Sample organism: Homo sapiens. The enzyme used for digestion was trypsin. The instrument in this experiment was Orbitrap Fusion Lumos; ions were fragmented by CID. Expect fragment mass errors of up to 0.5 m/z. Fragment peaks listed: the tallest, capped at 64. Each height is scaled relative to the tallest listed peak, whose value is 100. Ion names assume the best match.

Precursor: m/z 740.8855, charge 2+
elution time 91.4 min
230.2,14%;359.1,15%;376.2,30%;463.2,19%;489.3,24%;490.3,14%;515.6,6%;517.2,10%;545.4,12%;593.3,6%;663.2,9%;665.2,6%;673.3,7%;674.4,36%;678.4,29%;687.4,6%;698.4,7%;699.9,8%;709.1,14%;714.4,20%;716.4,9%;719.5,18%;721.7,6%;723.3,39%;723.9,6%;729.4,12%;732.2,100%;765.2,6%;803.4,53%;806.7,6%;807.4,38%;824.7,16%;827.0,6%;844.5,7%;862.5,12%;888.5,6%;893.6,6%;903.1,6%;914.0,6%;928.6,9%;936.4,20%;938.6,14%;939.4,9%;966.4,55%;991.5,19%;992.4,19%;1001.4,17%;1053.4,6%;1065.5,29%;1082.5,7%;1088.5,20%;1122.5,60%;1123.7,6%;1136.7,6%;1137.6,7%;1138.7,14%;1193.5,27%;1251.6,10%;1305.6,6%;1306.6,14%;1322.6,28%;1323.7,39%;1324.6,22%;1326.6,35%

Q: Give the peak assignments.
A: y5 = 678.4, y6 = 807.4, y7 = 936.4, y8 = 1122.5, b1 = 359.1, b2 = 545.4, b3 = 674.4, b4 = 803.4, b5 = 966.4, b6 = 1065.5, b7 = 1193.5, b8 = 1306.6, a2 = 517.2, parent-H2O++ = 732.2, y8 isotope = 1123.7

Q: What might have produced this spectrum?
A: (tmt)-EWEEYVQIR
Probability correct: 99%
Alternative assignments: none found

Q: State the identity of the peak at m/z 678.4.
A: m/z 678.4 represents y5, namely the last 5 residues (YVQIR), charge 1+.